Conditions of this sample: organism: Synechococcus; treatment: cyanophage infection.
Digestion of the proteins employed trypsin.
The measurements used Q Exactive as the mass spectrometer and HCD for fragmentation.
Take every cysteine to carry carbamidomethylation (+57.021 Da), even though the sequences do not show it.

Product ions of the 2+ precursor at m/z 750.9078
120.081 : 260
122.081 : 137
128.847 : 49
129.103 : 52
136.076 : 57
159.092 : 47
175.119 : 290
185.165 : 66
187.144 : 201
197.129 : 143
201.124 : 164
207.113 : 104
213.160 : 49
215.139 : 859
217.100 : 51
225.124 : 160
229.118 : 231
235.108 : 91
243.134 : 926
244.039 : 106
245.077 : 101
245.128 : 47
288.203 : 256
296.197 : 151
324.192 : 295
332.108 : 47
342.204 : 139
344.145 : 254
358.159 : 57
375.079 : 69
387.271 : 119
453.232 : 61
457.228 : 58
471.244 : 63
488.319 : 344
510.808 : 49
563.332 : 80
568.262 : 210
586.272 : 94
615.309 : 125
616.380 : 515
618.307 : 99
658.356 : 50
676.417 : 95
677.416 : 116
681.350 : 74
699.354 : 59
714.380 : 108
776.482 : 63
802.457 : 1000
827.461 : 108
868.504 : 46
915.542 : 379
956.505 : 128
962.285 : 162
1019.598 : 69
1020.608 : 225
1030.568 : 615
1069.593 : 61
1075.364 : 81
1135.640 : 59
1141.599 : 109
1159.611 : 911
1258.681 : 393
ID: ELVEDLWQTVLR
Certainty: near certain
Modified residues: none; Bonds covered: 10 of 11; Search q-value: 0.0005; Neutral mass: 1499.801 Da; Residues whose order the peaks leave open: E1-L2
Fragment annotation:
120.081 : 260 ?
122.081 : 137 ?
128.847 : 49 ?
129.103 : 52 ?
136.076 : 57 ?
159.092 : 47 W immonium
175.119 : 290 y1
185.165 : 66 internal-LV-CO
187.144 : 201 ?
197.129 : 143 ?
201.124 : 164 internal-TV
207.113 : 104 ?
213.160 : 49 internal-LV
215.139 : 859 a2
217.100 : 51 ?
225.124 : 160 b2-H2O
229.118 : 231 internal-VE
235.108 : 91 ?
243.134 : 926 b2
244.039 : 106 ?
245.077 : 101 internal-ED
245.128 : 47 ?
288.203 : 256 y2
296.197 : 151 ?
324.192 : 295 b3-H2O
332.108 : 47 ?
342.204 : 139 b3
344.145 : 254 internal-VED
358.159 : 57 internal-EDL
375.079 : 69 ?
387.271 : 119 y3
453.232 : 61 b4-H2O
457.228 : 58 internal-LVED
471.244 : 63 b4
488.319 : 344 y4
510.808 : 49 ?
563.332 : 80 ?
568.262 : 210 b5-H2O
586.272 : 94 b5
615.309 : 125 ?
616.380 : 515 y5
618.307 : 99 ?
658.356 : 50 ?
676.417 : 95 ?
677.416 : 116 ?
681.350 : 74 b6-H2O
699.354 : 59 b6
714.380 : 108 ?
776.482 : 63 ?
802.457 : 1000 y6
827.461 : 108 ?
868.504 : 46 ?
915.542 : 379 y7
956.505 : 128 ?
962.285 : 162 ?
1019.598 : 69 ?
1020.608 : 225 ?
1030.568 : 615 y8
1069.593 : 61 ?
1075.364 : 81 ?
1135.640 : 59 ?
1141.599 : 109 y9-H2O
1159.611 : 911 y9
1258.681 : 393 y10